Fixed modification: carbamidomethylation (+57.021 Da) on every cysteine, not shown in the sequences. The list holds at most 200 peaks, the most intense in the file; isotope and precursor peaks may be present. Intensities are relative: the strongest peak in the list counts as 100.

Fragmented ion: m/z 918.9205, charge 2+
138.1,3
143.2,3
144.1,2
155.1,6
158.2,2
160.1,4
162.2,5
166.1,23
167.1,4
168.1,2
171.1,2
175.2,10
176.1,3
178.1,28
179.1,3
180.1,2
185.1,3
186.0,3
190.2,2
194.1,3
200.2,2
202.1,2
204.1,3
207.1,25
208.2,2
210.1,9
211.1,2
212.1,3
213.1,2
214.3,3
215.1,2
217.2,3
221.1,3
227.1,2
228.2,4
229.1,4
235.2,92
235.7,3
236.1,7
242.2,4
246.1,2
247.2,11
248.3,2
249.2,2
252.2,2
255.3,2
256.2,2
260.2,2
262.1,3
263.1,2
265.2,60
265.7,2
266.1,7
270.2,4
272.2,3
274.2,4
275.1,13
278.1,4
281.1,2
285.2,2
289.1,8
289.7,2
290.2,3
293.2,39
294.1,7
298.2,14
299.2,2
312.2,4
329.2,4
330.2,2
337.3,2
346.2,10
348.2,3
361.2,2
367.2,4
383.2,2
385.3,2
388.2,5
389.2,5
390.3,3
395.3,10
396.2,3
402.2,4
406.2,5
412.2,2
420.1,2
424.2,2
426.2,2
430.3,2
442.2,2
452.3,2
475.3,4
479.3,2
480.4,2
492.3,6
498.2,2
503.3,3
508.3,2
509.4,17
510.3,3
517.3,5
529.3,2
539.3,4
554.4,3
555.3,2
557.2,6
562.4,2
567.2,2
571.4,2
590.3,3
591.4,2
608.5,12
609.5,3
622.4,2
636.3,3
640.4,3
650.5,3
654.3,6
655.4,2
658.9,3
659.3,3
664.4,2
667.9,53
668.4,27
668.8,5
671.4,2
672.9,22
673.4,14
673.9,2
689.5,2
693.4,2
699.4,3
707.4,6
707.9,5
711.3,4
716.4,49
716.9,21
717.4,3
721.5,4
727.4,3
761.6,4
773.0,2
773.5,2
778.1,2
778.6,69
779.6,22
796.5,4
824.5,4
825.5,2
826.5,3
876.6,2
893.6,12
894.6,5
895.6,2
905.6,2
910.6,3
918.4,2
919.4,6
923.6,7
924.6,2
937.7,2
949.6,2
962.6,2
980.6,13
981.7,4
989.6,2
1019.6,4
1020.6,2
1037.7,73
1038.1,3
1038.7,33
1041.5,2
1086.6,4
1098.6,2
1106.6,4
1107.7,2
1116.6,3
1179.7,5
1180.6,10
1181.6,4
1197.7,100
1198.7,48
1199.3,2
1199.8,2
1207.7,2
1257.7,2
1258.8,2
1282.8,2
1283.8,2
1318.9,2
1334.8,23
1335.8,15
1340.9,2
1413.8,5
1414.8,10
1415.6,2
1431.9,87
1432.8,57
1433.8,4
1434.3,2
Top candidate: EYLPHCGSDGIVYGNR
Certainty: 0.50
Also possible: EYIPHCGSDGIVYGNR (0.50)
Measured neutral mass: 1835.826 Da
Assigned peaks (best match): y1 = 175.2; a2 = 265.2; b2-H2O = 275.1; y2 = 289.1; b2 = 293.2; y3 = 346.2; b3-H2O = 388.2; b3 = 406.2; y4 = 509.4; y4 isotope = 510.3; y5 = 608.5; y5 isotope = 609.5; b5-H2O = 622.4; b5 = 640.4; y12++ = 667.9; y13++ = 716.4; y6 = 721.5; y7-NH3 = 761.6; y7 = 778.6; y7 isotope = 779.6; y8-NH3 = 876.6; y8 = 893.6; y8 isotope = 894.6; y9-H2O = 962.6; y9 = 980.6; y9 isotope = 981.7; y10-H2O = 1019.6; y10 = 1037.7; b10 = 1116.6; y11-H2O = 1179.7; y11-NH3 = 1180.6; y11-NH3 isotope = 1181.6; y11 = 1197.7; y11 isotope = 1198.7; y12 = 1334.8; y12 isotope = 1335.8; y13-H2O = 1413.8; y13-NH3 = 1414.8; y13 = 1431.9; y13 isotope = 1432.8

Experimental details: Proteins were subjected to digestion with trypsin. Fragmentation by HCD. Fragment masses are of low resolution, good to about 0.5 m/z.